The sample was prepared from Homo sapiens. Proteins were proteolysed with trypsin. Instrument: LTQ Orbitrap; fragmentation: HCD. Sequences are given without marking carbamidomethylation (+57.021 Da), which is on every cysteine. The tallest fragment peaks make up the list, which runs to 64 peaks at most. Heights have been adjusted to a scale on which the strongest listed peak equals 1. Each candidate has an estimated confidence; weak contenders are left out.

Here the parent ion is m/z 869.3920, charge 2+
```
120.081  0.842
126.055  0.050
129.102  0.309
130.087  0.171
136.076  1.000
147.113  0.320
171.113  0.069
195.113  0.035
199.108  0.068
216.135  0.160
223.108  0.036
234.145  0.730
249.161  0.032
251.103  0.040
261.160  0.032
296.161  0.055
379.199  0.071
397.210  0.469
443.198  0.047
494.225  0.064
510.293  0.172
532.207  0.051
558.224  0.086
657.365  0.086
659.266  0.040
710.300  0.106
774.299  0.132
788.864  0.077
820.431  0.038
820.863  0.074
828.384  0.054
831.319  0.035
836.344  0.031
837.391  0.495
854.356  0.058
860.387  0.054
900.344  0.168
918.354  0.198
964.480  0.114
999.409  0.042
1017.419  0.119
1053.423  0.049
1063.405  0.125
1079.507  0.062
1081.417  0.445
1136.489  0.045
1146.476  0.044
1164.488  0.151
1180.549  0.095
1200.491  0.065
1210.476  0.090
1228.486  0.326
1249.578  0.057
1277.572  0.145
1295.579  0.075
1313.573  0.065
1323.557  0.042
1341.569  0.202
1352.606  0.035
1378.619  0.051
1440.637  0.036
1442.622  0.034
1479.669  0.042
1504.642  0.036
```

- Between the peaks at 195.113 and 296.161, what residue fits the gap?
  With a residue mass of 101.048, threonine (T) matches the gap of 101.048.

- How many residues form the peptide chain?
  Length: 15 residues.

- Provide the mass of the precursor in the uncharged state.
  1736.769 Da, calculated as (m/z − 1.00728) × 2.

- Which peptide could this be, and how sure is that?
  - PPTM[Oxidation]DTDGSYFLYSK, almost certain

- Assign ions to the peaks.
  147.113 y1 | 234.145 y2 | 397.210 y3 | 510.293 y4 | 657.365 y5 | 820.431 y6 | 964.480 y8 | 1079.507 y9 | 1180.549 y10 | 1295.579 y11 | 1442.622 y12 | 820.863 y14++ | 195.113 b2 | 296.161 b3 | 443.198 b4 | 558.224 b5 | 659.266 b6 | 774.299 b7 | 831.319 b8 | 918.354 b9 | 1081.417 b10 | 1228.486 b11 | 1341.569 b12 | 1504.642 b13 | 129.102 y1-H2O | 130.087 y1-NH3 | 216.135 y2-H2O | 379.199 y3-H2O | 1277.572 y11-H2O | 1378.619 y12-CH4SO | 1479.669 y13-CH4SO | 788.864 y14-CH4SO++ | 494.225 b5-CH4SO | 710.300 b7-CH4SO | 854.356 b9-CH4SO | 900.344 b9-H2O | 1017.419 b10-CH4SO | 1063.405 b10-H2O | 1164.488 b11-CH4SO | 1210.476 b11-H2O | 1323.557 b12-H2O | 1440.637 b13-CH4SO | 1053.423 a10 | 1200.491 a11 | 1313.573 a12 | 837.391 precursor-CH4SO++ | 860.387 precursor-H2O++ | 171.113 int(PT-CO) | 199.108 int(PT) | 223.108 int(SY-CO) | 251.103 int(SY) | 261.160 int(FL) | 120.081 Imm-F | 136.076 Imm-Y

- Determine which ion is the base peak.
  It is Imm-Y at m/z 136.076: the immonium ion of tyrosine.

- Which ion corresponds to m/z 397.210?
  The peak at m/z 397.210 comes from y3, that is, the last 3 residues (YSK), charge 1+.